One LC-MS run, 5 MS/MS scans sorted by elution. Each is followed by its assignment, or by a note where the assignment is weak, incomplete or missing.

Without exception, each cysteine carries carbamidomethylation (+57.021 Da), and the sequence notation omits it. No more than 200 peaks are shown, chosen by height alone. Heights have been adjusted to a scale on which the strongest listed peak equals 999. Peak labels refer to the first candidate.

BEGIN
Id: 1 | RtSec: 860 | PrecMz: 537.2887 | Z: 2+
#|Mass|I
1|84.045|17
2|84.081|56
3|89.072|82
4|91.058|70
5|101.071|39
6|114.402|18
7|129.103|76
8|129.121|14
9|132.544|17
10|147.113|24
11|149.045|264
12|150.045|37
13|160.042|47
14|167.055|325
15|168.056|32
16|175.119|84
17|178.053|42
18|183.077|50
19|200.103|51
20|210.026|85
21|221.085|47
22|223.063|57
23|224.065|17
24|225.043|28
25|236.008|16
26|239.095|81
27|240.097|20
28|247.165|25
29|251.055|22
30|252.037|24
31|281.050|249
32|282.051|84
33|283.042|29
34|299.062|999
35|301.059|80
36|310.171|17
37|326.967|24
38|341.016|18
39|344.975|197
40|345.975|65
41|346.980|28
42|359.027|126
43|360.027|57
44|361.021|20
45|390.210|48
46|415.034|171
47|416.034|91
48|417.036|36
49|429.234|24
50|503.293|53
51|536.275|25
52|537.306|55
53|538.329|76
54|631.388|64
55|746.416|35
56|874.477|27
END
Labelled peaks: 175.119 -> y1 +R, 390.210 -> y3 +NT, 503.293 -> y4 +L, 631.388 -> y5 +K, 746.416 -> y6 +D, 874.477 -> y7 +Q, 200.103 -> b2 +AQ, 183.077 -> b2-NH3, 84.045 -> immonium Q-NH3, 84.081 -> immonium K-NH3, 101.071 -> immonium Q
First choice: AQQDKLNTR - 0.90
Calculated mass: 1072.5625 Da | Precursor error: +0.3 ppm | Observed mass: 1072.563 Da

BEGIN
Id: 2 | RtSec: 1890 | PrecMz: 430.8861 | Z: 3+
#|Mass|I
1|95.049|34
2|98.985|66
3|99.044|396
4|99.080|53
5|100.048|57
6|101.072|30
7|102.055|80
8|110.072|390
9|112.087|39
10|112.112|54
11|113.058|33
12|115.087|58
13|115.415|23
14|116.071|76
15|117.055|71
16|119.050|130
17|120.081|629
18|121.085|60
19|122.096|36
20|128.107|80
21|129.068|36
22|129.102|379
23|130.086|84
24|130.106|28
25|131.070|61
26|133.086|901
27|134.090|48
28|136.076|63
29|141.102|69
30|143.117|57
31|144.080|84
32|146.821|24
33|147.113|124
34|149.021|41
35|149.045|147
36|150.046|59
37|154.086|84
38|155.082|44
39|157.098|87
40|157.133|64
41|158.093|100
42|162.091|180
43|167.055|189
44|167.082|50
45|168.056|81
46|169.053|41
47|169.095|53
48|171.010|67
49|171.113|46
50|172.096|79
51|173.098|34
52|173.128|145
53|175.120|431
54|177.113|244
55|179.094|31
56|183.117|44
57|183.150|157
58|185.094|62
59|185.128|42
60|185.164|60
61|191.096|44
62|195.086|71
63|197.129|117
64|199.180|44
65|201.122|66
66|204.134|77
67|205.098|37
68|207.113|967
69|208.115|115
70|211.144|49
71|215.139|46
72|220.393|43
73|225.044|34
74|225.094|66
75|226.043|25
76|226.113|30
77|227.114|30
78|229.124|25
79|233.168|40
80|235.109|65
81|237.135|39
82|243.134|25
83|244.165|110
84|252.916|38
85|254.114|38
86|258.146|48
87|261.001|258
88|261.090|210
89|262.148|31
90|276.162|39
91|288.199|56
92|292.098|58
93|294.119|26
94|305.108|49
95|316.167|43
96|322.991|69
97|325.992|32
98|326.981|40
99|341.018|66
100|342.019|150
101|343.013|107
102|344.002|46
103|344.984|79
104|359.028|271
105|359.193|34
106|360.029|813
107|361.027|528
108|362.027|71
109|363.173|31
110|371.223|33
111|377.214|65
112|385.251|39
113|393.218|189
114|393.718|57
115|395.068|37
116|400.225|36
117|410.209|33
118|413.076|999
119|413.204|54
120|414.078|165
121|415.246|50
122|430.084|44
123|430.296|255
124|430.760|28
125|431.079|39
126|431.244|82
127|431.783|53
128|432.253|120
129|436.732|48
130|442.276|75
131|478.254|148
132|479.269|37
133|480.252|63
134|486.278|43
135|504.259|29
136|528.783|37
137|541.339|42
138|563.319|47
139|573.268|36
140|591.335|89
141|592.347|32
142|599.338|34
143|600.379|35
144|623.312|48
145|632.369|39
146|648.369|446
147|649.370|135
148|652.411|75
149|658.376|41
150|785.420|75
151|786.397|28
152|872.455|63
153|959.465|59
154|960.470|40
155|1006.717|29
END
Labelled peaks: 175.120 -> y1 +R, 276.162 -> y2 +T, 377.214 -> y3 +T, 478.254 -> y4 +T, 591.335 -> y5 +L, 648.369 -> y6 +G, 785.420 -> y7 +H, 393.218 -> y7++, 872.455 -> y8 +S, 436.732 -> y8++, 480.252 -> y9++ +S, 528.783 -> y10++ +P, 235.109 -> b2 +SF, 158.093 -> y1-NH3, 207.113 -> a2, 110.072 -> immonium H, 112.087 -> immonium R-NH3, 120.081 -> immonium F, 121.085 -> immonium F 13C, 208.115 -> a2 13C, 393.718 -> y7++ 13C, 649.370 -> y6 13C
First choice: SFPSSHGLTTTR - 0.99
Calculated mass: 1289.6364 Da | Precursor error: +0.0 ppm | Observed mass: 1289.636 Da

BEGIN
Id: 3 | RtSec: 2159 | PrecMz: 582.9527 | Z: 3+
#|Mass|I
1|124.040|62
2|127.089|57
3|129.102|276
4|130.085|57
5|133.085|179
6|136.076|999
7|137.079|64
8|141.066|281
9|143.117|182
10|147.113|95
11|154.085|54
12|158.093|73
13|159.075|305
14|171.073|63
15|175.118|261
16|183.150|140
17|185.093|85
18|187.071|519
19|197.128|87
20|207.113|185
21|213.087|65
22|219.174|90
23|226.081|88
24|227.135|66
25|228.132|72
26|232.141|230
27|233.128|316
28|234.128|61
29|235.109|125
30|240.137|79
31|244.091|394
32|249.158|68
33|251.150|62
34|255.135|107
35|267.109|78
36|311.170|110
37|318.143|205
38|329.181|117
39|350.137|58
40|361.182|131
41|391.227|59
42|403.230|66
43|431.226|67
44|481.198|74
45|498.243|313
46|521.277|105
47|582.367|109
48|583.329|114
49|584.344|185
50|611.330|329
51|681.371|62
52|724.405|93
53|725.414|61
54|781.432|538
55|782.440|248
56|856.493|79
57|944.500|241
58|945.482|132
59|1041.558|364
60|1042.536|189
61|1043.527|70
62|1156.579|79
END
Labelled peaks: 175.118 -> y1 +R, 232.141 -> y2 +G, 361.182 -> y3 +E, 498.243 -> y4 +H, 611.330 -> y5 +L, 724.405 -> y6 +L, 781.432 -> y7 +G, 391.227 -> y7++, 944.500 -> y8 +Y, 1041.558 -> y9 +P, 521.277 -> y9++, 1156.579 -> y10 +D, 187.071 -> b2 +GE, 244.091 -> b3 +G, 158.093 -> y1-NH3, 226.081 -> b3-H2O, 159.075 -> a2, 185.093 -> internal-DP-CO, 207.113 -> internal-YA-CO, 213.087 -> internal-DP, 235.109 -> internal-YA, 251.150 -> internal-LH, 267.109 -> internal-HE, 318.143 -> internal-PYG, 350.137 -> internal-YAD, 431.226 -> internal-PYGL, 681.371 -> internal-PYGLLH, 136.076 -> immonium Y, 137.079 -> immonium Y 13C, 725.414 -> y6 13C, 782.440 -> y7 13C
First choice: GEGLYADPYGLLHEGR - 0.99
Calculated mass: 1745.8373 Da | Precursor error: -0.6 ppm | Observed mass: 1745.836 Da

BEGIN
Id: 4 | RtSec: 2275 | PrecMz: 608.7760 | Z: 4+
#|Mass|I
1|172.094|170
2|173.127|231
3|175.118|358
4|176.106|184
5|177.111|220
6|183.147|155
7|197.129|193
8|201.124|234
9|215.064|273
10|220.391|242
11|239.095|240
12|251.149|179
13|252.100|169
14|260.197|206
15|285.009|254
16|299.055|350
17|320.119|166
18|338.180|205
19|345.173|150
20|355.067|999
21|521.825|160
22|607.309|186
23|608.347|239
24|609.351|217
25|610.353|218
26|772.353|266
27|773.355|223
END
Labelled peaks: none
First choice: none found
Observed mass: 2431.075 Da

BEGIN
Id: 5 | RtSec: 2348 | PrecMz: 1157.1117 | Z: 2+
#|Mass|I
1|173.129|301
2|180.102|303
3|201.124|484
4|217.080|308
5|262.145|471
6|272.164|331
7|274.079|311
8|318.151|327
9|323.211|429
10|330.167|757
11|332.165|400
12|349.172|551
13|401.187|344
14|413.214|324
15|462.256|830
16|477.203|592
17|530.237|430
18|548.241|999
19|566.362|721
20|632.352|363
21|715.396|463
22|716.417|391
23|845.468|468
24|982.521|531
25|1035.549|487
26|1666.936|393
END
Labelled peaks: 262.145 -> y2 +DK, 349.172 -> y3 +S, 462.256 -> y4 +I, 632.352 -> y6 +GI, 845.468 -> y8 +NV, 982.521 -> y9 +H, 1666.936 -> y16, 217.080 -> b2 +TD, 330.167 -> b3 +L, 477.203 -> b4 +M(ox), 548.241 -> b5 +A, 1035.549 -> y10-H2O, 530.237 -> b5-H2O, 173.129 -> internal-VT-CO, 201.124 -> internal-VT, 318.151 -> internal-M(ox)AV, 332.165 -> internal-LM(ox)A
First choice: TDLM(ox)AVTLAQSLAHNVGIISDK - 0.99
Calculated mass: 2312.2046 Da | Precursor error: +1.8 ppm | Observed mass: 2312.209 Da

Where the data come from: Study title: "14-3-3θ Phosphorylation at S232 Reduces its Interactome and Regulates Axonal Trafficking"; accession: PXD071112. This one is from Mus musculus. Recorded for this sample: material: cerebral cortex; genotype: 14-3-3θ S232D knock-in; sex: female; time: 3 months of age; extract: anti-14-3-3θ immunoprecipitation. Proteolytic enzyme: trypsin. How were the spectra acquired? On LTQ Orbitrap Velos, using HCD.